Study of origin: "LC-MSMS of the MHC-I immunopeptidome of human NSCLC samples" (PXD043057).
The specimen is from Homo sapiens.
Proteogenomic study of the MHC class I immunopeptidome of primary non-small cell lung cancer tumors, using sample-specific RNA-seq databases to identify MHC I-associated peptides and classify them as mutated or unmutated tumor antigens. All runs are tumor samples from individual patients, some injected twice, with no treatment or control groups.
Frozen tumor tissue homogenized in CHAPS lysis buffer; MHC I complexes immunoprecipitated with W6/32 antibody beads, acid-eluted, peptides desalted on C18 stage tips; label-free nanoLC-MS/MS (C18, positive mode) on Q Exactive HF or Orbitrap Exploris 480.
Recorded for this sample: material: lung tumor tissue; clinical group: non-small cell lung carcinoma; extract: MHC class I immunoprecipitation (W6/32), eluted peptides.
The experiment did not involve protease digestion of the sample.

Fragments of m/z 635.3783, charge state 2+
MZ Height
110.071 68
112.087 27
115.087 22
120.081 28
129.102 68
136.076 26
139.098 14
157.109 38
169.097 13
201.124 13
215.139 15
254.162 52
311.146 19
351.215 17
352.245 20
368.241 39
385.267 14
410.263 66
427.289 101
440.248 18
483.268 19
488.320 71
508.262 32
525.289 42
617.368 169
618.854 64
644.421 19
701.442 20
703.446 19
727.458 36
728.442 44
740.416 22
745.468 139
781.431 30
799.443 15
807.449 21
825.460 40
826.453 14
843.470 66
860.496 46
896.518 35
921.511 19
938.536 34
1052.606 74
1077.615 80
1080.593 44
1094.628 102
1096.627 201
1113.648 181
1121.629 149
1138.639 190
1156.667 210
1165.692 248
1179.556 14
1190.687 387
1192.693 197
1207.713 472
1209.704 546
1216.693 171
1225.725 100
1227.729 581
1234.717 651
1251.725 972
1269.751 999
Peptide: RPRDTRRISL (near certain)
Elemental formula: C52H96N22O15; Monoisotopic mass: 1268.7426 Da; Share of listed intensity explained: 27%; From protein: Piezo-type mechanosensitive ion channel component 1 (PIEZO1, Q92508); Location: 1862-1871; Protein's organism: Homo sapiens
Explained peaks: imm. R-NH3 at 112.087, y2-H2O at 201.124, b2 at 254.162, b3 at 410.263, y4 at 488.320, b4-NH3 at 508.262, b4 at 525.289, y5 at 644.421, y6-H2O at 727.458, y6-NH3 at 728.442, y6 at 745.468, y7-NH3 at 843.470, y7 at 860.496, b7-NH3 at 921.511, b7 at 938.536, y9-NH3 at 1096.627, y9 at 1113.648, b9-NH3 at 1121.629, p at 1269.751